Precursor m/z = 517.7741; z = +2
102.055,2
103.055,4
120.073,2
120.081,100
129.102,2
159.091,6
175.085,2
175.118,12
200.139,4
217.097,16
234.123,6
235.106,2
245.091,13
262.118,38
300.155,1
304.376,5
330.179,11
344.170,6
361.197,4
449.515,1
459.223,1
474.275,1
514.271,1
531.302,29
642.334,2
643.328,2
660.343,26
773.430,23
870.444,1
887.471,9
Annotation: y1 at 175.118, y2 at 361.197, y4 at 531.302, y5 at 660.343, y6 at 773.430, y7 at 887.471, b2 at 262.118, y2-17 at 344.170, y4-17 at 514.271, y5-18 at 642.334, y7-17 at 870.444, b2-17 at 245.091, a2 at 234.123, int IEG at 300.155, imm. E at 102.055, imm. F at 120.081, imm. W at 159.091
Candidate: FNIEGIWR, firm
PTMs: none | Calculated mass: 1033.5345 Da | Bonds covered: 6 of 7 | Protein match: Uncharacterized protein (PCOR1329_LOCUS38090, A0ABN9TDS1) | Protein positions: 303-310 | Order not fixed by the main ion series: G5-I6

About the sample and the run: The sample is from Prorocentrum donghaiense. Conditions of this sample: material: cells (field phytoplankton); setting: coastal sea, dinoflagellate bloom area; extract: tryptic peptides, high-pH reversed-phase fraction. The peptides result from digestion with trypsin. MS/MS on Q Exactive HF, fragmentation by HCD.